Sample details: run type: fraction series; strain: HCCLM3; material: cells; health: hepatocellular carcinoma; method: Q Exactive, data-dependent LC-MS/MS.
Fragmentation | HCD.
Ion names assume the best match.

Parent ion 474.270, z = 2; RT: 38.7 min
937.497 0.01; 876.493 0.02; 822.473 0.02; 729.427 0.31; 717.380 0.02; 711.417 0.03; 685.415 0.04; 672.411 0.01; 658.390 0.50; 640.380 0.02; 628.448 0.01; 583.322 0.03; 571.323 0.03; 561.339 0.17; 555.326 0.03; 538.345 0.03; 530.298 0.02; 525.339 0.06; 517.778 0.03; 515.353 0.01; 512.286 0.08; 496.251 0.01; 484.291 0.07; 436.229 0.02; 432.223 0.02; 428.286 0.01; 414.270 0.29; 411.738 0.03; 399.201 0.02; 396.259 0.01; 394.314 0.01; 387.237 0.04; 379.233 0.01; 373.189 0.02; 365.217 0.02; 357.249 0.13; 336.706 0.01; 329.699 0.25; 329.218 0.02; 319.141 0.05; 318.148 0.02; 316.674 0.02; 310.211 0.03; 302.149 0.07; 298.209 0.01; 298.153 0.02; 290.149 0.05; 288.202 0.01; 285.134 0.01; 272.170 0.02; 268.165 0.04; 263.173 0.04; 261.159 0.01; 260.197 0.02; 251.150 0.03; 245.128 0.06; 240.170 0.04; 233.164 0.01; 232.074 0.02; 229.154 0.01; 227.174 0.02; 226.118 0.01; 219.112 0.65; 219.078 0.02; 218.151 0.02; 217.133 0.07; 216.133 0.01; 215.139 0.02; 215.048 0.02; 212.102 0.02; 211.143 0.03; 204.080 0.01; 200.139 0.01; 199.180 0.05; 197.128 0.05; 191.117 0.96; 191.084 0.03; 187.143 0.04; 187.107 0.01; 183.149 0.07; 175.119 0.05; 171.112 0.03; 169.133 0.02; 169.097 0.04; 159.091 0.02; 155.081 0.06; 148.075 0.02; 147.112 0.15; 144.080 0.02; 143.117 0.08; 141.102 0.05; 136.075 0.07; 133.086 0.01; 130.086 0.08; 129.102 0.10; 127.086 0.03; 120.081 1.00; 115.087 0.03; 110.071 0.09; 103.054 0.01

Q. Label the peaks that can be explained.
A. 120.08 is Imm-F | 127.09 is internal GP-CO | 129.10 is y1-H2O | 130.09 is y1-NH3 | 141.10 is internal AP-CO | 147.11 is y1 | 155.08 is internal GP | 169.10 is internal AP | 183.15 is internal PI-CO | 191.12 is a2 | 211.14 is internal PI | 217.13 is internal PF-CO | 219.11 is b2 | 245.13 is internal PF | 260.20 is y2 | 268.17 is internal GPI | 290.15 is b3 | 302.15 is internal PFG | 329.70 is y6²⁺ | 357.25 is y3 | 365.22 is y7²⁺ | 373.19 is internal APFG | 396.26 is y4-H2O | 399.20 is internal PFGP | 414.27 is y4 | 512.29 is internal PFGPI | 561.34 is y5 | 658.39 is y6 | 729.43 is y7 | 876.49 is y8

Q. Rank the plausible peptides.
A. AFAPFGPIK (99%)

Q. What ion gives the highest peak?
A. m/z 120.081 is due to Imm-F, that is, the immonium ion of phenylalanine.